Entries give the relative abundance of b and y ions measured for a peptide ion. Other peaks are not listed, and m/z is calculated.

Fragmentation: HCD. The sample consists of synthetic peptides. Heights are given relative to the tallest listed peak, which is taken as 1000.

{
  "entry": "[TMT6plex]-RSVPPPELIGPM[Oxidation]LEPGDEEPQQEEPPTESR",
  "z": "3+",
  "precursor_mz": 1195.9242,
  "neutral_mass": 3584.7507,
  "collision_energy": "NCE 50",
  "data": [[175.119, 300, "y1"], [193.639, 30, "b1^2+"], [237.155, 80, "b2^2+"], [262.151, 520, "y2"], [286.690, 60, "b3^2+"], [335.216, 480, "b4^2+"], [343.677, 20, "y6^2+"], [383.742, 650, "b5^2+"], [386.271, 430, "b1"], [391.194, 60, "y3"], [408.198, 20, "y7^2+"], [432.269, 200, "b6^2+"], [473.303, 400, "b2"], [492.241, 40, "y4"], [496.790, 650, "b7^2+"], [553.332, 240, "b8^2+"], [572.372, 310, "b3"], [589.294, 200, "y5"], [609.874, 30, "b9^2+"], [638.385, 70, "b10^2+"], [669.424, 40, "b4"], [686.347, 1000, "y6"], [766.477, 10, "b5"], [815.389, 60, "y7"], [863.530, 20, "b6"], [944.432, 40, "y8"], [992.573, 630, "b7"], [1072.491, 30, "y9"], [1105.657, 140, "b8"], [1218.741, 30, "b9"], [1275.762, 70, "b10"], [1297.602, 50, "y11"]]
}

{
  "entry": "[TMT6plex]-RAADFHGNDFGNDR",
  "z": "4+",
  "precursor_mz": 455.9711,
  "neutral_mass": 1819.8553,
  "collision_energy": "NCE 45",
  "data": [[175.119, 170, "y1"], [193.639, 30, "b1^2+"], [229.158, 10, "b2^2+"], [264.676, 30, "b3^2+"], [290.146, 20, "y2"], [309.838, 30, "b6^3+"], [322.190, 1000, "b4^2+"], [386.271, 10, "b1"], [395.724, 130, "b5^2+"], [404.189, 30, "y3"], [461.210, 150, "y4"], [464.254, 20, "b6^2+"], [492.764, 20, "b7^2+"], [528.346, 20, "b3"], [608.279, 70, "y5"], [643.372, 130, "b4"], [723.306, 10, "y6"], [790.441, 30, "b5"]]
}

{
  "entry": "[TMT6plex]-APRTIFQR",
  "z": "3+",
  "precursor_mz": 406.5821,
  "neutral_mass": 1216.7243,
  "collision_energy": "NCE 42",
  "data": [[175.119, 750, "y1"], [277.684, 220, "b3^2+"], [301.207, 1000, "b1"], [303.178, 160, "y2"], [328.208, 180, "b4^2+"], [384.750, 160, "b5^2+"], [450.246, 570, "y3"], [458.284, 40, "b6^2+"], [459.269, 130, "y7^2+"], [563.330, 210, "y4"], [664.378, 280, "y5"]]
}